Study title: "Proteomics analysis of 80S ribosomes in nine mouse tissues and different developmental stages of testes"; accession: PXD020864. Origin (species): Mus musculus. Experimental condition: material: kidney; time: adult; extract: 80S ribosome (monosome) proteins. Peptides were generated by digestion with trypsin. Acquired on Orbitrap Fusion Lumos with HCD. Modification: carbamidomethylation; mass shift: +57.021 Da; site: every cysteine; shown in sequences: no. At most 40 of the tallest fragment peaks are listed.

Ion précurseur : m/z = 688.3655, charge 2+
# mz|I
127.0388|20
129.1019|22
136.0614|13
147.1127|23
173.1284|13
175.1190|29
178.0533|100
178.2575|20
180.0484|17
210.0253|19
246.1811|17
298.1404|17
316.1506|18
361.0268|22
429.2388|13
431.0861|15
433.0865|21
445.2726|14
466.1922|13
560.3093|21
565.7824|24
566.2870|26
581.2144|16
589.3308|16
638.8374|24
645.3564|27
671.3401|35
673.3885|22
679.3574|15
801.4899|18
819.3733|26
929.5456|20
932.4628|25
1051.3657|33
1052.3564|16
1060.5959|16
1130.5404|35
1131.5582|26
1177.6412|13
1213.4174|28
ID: VSEMQKLDAQVK - 99%
Formula: C58H102N16O20S | Calculated monoisotopic mass: 1374.7177 Da | Precursor mass error: -0.9 ppm | Protein's organism: Mus musculus | Order not fixed by the main ion series: S2-E3, A9-Q10
What each peak is:
  147.1127 y1
  246.1811 y2
  445.2726 y4
  560.3093 y5
  673.3885 y6
  801.4899 y7
  929.5456 y8
  1060.5959 y9
  638.8374 y11^2
  316.1506 b3
  1130.5404 b10
  565.7824 b10^2
  129.1019 y1-18
  298.1404 b3-18
  679.3574 prec-18^2
  566.2870 b10^2 13C